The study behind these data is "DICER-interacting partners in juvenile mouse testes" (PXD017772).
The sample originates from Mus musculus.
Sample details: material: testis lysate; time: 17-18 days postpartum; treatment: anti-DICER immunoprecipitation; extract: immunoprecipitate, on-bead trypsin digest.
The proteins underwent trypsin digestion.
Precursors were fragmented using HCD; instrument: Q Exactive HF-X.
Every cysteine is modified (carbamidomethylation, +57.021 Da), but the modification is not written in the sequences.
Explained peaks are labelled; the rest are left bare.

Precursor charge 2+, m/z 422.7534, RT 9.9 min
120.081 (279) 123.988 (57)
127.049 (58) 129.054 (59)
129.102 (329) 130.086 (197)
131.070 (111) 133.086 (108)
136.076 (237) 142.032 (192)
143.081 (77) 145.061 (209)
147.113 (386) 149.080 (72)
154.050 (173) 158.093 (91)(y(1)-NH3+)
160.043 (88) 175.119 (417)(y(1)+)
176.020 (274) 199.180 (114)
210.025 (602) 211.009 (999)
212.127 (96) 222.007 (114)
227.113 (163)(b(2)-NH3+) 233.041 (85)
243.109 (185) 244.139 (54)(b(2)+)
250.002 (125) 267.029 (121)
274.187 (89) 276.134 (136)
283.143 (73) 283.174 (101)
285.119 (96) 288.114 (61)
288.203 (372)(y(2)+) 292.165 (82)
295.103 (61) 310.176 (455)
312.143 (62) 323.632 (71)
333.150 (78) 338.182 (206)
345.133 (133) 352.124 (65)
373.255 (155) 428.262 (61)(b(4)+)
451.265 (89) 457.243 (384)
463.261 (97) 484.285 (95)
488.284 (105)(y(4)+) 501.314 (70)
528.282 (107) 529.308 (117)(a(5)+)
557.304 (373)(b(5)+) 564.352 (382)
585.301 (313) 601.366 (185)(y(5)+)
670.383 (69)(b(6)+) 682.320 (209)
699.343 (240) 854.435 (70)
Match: SRLAELR
Assignment confidence: 95%
Next best: none in contention
Calculated monoisotopic mass: 843.4926 Da
Precursor mass error: -0.5 ppm
Protein: Dihydropyrimidinase-related protein 2 (Dpysl2, O08553)
Position in protein: 486-492
Organism: Mus musculus
Precursor neutral mass: 843.492 Da
Residues whose order the peaks leave open: S1-R2
Likely also present: GSNGAFYK, charge 2, m/z 422.20; its peaks: b(2)+ 145.061, y(1)+ 147.113, y(2)+ 310.176, y(3)+ 457.243, y(4)+ 528.282, y(5)+ 585.301, y(6)+ 699.343